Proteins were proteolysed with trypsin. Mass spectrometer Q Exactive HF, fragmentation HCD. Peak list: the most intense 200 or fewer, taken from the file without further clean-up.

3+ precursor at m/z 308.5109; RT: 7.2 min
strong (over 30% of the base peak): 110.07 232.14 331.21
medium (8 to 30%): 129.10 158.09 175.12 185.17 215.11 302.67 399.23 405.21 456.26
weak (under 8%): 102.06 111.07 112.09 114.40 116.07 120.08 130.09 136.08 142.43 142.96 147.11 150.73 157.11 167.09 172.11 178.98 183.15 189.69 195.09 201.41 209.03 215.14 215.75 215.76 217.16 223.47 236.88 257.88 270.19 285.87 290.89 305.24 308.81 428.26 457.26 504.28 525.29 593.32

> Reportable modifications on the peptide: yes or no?
The answer is no.

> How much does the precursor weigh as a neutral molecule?
Taking the proton mass 1.00728 off the m/z and then multiplying by 3 gives 922.511 Da.

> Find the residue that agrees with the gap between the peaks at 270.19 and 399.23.
The gap is 129.04, which matches glutamate (E), residue mass 129.04.

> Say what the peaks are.
y1 +R = 175.12, y2 +G = 232.14, y3 +V = 331.21, y5 +GH = 525.29, b2 +RL = 270.19, b3 +E = 399.23, b4 +G = 456.26, b5 +H = 593.32, y1-H2O = 157.11, y1-NH3 = 158.09, y2-NH3 = 215.11, a4 = 428.26, int(GH-CO) = 167.09, int(GH) = 195.09, imm(E) = 102.06, imm(H) = 110.07, imm(R-NH3) = 112.09, imm(H) M+1 = 111.07, b4 M+1 = 457.26

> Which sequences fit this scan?
RLEGHVGR, probability 99%